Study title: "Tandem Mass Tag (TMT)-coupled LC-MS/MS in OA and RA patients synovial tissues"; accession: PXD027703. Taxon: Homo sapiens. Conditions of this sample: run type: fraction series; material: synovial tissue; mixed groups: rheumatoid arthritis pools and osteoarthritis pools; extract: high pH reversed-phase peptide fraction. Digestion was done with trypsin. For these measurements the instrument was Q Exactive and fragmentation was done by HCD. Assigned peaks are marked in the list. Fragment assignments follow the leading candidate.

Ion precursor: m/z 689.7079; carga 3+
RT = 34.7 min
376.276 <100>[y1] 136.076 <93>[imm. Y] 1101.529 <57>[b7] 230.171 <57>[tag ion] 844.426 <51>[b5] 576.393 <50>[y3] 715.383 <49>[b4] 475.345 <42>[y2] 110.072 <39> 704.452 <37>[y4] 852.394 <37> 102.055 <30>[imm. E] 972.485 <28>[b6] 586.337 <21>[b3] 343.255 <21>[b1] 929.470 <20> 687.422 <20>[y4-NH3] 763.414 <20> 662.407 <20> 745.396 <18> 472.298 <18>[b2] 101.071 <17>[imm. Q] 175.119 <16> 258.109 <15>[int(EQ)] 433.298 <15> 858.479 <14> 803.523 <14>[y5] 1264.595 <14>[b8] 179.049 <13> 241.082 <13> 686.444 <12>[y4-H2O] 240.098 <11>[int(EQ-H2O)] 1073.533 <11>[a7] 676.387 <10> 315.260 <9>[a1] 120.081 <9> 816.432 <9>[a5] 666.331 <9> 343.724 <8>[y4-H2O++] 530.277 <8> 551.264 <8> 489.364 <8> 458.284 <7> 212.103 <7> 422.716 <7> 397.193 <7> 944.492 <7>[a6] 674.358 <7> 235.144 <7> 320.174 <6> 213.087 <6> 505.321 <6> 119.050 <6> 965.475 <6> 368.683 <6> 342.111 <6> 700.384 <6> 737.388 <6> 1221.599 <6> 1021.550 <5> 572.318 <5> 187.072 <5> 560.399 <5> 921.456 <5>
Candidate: (+229.16)-IENEEQEYVQTVK(+229.16) (99%)
Mods: a TMT 6/10/11-plex tag on the N-terminus and a TMT 6/10/11-plex tag on K13; Formula: C85[13C]8H149N19[15N]2O31; Monoisotopic mass: 2066.0937 Da; Explained intensity: 67%; Bond coverage: 12 of 12; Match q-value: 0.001; Protein: Annexin A1 (ANXA1, P04083); Protein positions: 14-26